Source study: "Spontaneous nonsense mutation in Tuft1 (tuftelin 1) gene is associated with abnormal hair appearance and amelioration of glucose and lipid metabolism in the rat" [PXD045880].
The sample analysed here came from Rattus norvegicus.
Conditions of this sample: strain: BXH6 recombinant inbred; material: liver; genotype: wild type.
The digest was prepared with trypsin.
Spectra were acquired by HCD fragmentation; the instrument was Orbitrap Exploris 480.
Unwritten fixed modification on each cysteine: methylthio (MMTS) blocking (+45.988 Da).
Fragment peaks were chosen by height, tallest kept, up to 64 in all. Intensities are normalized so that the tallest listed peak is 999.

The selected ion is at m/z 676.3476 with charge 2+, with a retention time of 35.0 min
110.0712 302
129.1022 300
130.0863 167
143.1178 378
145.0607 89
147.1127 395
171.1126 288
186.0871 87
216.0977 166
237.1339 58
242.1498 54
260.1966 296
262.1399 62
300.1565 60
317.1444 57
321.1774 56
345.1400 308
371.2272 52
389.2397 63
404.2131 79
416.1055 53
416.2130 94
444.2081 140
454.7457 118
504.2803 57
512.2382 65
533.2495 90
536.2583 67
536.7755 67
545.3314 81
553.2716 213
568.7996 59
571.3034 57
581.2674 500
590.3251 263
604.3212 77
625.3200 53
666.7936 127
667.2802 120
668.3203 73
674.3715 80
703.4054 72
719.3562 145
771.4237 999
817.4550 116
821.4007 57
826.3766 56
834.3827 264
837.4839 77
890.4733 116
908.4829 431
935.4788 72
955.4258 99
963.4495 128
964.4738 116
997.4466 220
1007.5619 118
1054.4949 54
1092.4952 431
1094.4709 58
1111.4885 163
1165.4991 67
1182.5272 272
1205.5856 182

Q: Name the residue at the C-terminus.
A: Lysine (K)

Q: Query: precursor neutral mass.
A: The expression (m/z − 1.00728) × 2 evaluates to 1350.681 Da.

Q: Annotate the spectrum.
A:
147.11,y(1)+ +K
260.20,y(2)+ +L
389.24,y(3)+ +E
545.33,y(5)+ +GV
674.37,y(6)+ +E
771.42,y(7)+ +P
908.48,y(8)+ +H
454.75,y(8)++
504.28,y(9)++ +V
568.80,y(10)++ +E
604.32,y(11)++ +A
145.06,b(2)+ +SG
216.10,b(3)+ +A
345.14,b(4)+ +E
444.21,b(5)+ +V
581.27,b(6)+ +H
963.45,b(10)+
1092.50,b(11)+ +E
1205.59,b(12)+ +L
129.10,y(1)-H2O+
130.09,y(1)-NH3+
371.23,y(3)-H2O+
890.47,y(8)-H2O+
317.14,a(4)+
416.21,a(5)+
553.27,a(6)+
237.13,int(VH)
300.16,int(AEV)
512.24,int(PEGVE)
625.32,int(PEGVEL)
110.07,immonium H

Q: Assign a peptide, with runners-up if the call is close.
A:
1. SGAEVHPEGVELK [0.99]
Probably co-isolated: AVANYDSVEAGEK, 2+, precursor 676.82. Ions: b(2)+ 171.11, b(3)+ 242.15, y(4)+ 404.21, y(7)+ 719.36, y(8)+ 834.38, y(9)+ 997.45, y(10)+ 1111.49, y(11)+ 1182.53